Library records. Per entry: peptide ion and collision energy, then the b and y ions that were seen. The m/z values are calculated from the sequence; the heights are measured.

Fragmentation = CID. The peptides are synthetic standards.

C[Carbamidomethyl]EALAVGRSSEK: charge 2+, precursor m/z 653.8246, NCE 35
(833.448 100%) (y8)
(361.118 74%) (b3)
(762.410 59%) (y7)
(663.342 59%) (y6)
(509.288 35%) (y10²⁺)
(1017.569 32%) (y10)
(946.532 31%) (y9)
(1160.536 30%) (b11)
(290.081 24%) (b2)
(473.769 24%) (y9²⁺)
(474.202 24%) (b4)
(545.239 18%) (b5)
(450.219 13%) (y4)
(606.321 12%) (y5)
(1031.494 10%) (b10)
(857.430 9%) (b8)
(363.187 8%) (y3)
(944.462 7%) (b9)
(276.155 5%) (y2)
(417.227 5%) (y8²⁺)
(429.219 4%) (b8²⁺)
(472.735 3%) (b9²⁺)
(332.175 3%) (y6²⁺)
(516.251 2%) (b10²⁺)
(701.329 1%) (b7)

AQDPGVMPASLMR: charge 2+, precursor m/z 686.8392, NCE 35
(1058.549 100%) (y10)
(805.406 96%) (y7)
(529.778 87%) (y10²⁺)
(674.365 79%) (y6)
(587.291 64%) (y11²⁺)
(568.273 64%) (b6)
(699.313 52%) (b7)
(1173.575 37%) (y11)
(315.130 30%) (b3)
(961.496 8%) (y9)
(904.474 7%) (y8)
(1067.519 5%) (b11)
(506.276 4%) (y4)
(1198.559 3%) (b12)
(651.321 3%) (y12²⁺)
(867.403 3%) (b9)
(419.243 3%) (y3)
(306.159 3%) (y2)
(954.435 3%) (b10)
(469.204 3%) (b5)
(200.103 3%) (b2)
(796.366 2%) (b8)
(577.313 1%) (y5)
(412.183 1%) (b4)
(481.252 1%) (y9²⁺)
(403.207 1%) (y7²⁺)
(337.686 1%) (y6²⁺)

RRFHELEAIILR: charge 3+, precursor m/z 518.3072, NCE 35
(484.757 100%) (b7²⁺)
(585.408 95%) (y5)
(633.359 92%) (b10²⁺)
(576.817 69%) (b9²⁺)
(689.901 56%) (b11²⁺)
(401.287 39%) (y3)
(714.451 38%) (y6)
(363.693 36%) (b5²⁺)
(175.119 34%) (y1)
(460.278 30%) (b3)
(698.907 26%) (y11²⁺)
(827.535 26%) (y7)
(299.172 22%) (b4²⁺)
(547.322 19%) (y9²⁺)
(288.203 13%) (y2)
(420.235 11%) (b6²⁺)
(620.856 8%) (y10²⁺)
(726.379 7%) (b5)
(201.147 7%) (y3²⁺)
(414.271 7%) (y7²⁺)
(514.371 7%) (y4)
(313.210 5%) (b2)
(157.108 5%) (b2²⁺)
(230.643 5%) (b3²⁺)
(597.337 4%) (b4)
(956.578 3%) (y8)
(520.275 3%) (b8²⁺)
(839.464 3%) (b6)
(1240.705 1%) (y10)
(293.208 1%) (y5²⁺)
(968.506 1%) (b7)
(1152.627 1%) (b9)
(1093.636 1%) (y9)

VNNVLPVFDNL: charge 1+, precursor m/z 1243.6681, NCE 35
(704.361 100%) (y6)
(817.445 29%) (y7)
(736.435 10%) (b7)
(1112.573 10%) (b10)
(883.504 8%) (b8)
(998.531 6%) (b9)
(1030.557 5%) (y9)
(540.314 4%) (b5)
(508.240 3%) (y4)
(916.514 2%) (y8)
(637.367 1%) (b6)
(427.230 1%) (b4)
(1144.600 1%) (y10)
(607.309 1%) (y5)
(361.172 1%) (y3)

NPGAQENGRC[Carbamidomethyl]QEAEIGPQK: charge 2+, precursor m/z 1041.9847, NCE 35
(936.437 100%) (y17²⁺)
(984.963 71%) (y18²⁺)
(1654.724 59%) (b15)
(1541.640 54%) (b14)
(429.246 52%) (y4)
(542.330 41%) (y5)
(1341.560 29%) (b12)
(1711.745 26%) (b16)
(742.409 25%) (y7)
(907.926 21%) (y16²⁺)
(1412.597 19%) (b13)
(372.224 17%) (y3)
(671.284 16%) (b12²⁺)
(671.372 16%) (y6)
(771.323 13%) (b14²⁺)
(1486.707 13%) (y13)
(924.428 11%) (b9)
(743.857 10%) (y13²⁺)
(1372.664 10%) (y12)
(872.408 10%) (y15²⁺)
(1212.517 9%) (b11)
(968.932 9%) (b18²⁺)
(1159.541 8%) (y10)
(1615.749 7%) (y14)
(871.452 7%) (y8)
(856.376 6%) (b16²⁺)
(580.274 5%) (y10²⁺)
(1084.459 4%) (b10)
(827.866 3%) (b15²⁺)
(597.263 3%) (b6)
(1315.642 3%) (y11)
(999.511 3%) (y9)
(706.802 2%) (b13²⁺)
(768.327 2%) (b8)
(711.306 2%) (b7)
(808.378 2%) (y14²⁺)
(1743.808 2%) (y15)
(468.220 1%) (b5)
(1814.845 1%) (y16)
(606.762 1%) (b11²⁺)
(904.903 1%) (b17²⁺)
(1871.866 1%) (y17)
(1936.857 1%) (b18)
(340.162 1%) (b4)
(686.836 1%) (y12²⁺)
(500.259 1%) (y9²⁺)
(1808.798 1%) (b17)